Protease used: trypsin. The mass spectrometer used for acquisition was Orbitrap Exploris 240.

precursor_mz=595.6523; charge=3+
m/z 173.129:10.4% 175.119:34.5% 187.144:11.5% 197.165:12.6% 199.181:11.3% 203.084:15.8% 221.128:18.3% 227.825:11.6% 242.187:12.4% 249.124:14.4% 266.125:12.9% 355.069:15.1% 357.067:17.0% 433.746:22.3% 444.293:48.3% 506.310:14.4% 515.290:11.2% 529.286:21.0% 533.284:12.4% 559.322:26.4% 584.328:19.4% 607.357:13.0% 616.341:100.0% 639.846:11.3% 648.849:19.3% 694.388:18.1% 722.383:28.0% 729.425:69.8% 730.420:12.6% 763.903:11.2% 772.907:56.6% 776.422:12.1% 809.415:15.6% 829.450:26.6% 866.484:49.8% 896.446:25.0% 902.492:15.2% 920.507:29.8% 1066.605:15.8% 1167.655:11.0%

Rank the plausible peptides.
ILKEEYLSDSTFLAR, 0.99

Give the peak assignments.
y1: 175.119
y4: 506.310
y5: 607.357
y6: 694.388
y7: 809.415
y8: 896.446
b6: 776.422
a2: 199.181